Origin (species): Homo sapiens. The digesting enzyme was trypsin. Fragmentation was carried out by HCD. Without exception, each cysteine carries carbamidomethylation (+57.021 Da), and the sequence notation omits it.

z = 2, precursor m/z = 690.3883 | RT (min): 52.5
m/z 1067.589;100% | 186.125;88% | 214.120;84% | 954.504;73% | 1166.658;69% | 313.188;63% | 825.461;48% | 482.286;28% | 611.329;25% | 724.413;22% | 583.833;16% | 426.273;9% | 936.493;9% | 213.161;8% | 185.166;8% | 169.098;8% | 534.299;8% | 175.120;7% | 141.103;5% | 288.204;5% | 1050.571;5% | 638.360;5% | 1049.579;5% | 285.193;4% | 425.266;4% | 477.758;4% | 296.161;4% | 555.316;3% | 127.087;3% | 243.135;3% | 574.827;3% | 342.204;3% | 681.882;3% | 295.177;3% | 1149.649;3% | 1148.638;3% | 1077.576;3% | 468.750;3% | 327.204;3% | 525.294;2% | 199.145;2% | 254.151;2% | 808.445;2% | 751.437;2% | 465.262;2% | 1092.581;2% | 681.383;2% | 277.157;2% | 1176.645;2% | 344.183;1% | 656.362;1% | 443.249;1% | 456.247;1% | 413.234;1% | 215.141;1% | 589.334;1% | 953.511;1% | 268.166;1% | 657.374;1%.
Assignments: 175.120 = y1; 185.166 = internal-VL-CO; 186.125 = a2; 199.145 = internal-VV; 213.161 = internal-VL; 214.120 = b2; 215.141 = internal-TL; 243.135 = internal-LQ(deam); 285.193 = a3; 288.204 = y2; 295.177 = b3-H2O; 296.161 = b3-NH3; 313.188 = b3; 342.204 = internal-VLQ(deam); 344.183 = internal-LQ(deam)T; 413.234 = y7^2; 425.266 = y3; 426.273 = b4; 443.249 = internal-VLQ(deam)T; 465.262 = y4-NH3; 468.750 = y8-H2O^2; 477.758 = y8^2; 482.286 = y4; 525.294 = y9-H2O^2; 534.299 = y9^2; 555.316 = b5; 574.827 = y10-H2O^2; 583.833 = y10^2; 611.329 = y5; 638.360 = b6-H2O; 656.362 = b6; 681.383 = precursor-H2O^2; 681.882 = precursor-NH3^2; 724.413 = y6; 751.437 = b7-H2O; 825.461 = y7; 936.493 = y8-H2O; 954.504 = y8; 1049.579 = y9-H2O; 1050.571 = y9-NH3; 1067.589 = y9; 1092.581 = b10; 1148.638 = y10-H2O; 1149.649 = y10-H2O isotope; 1166.658 = y10
Sequences that fit:
- NVVLQ(deam)TLEGHLR (0.99)
Error: +3.8 ppm; Bond coverage: 10 of 11; Source protein: Flotillin-2 (FLOT2, Q14254); Residues: 101-112; Species: Homo sapiens; Neutral mass: 1378.762 Da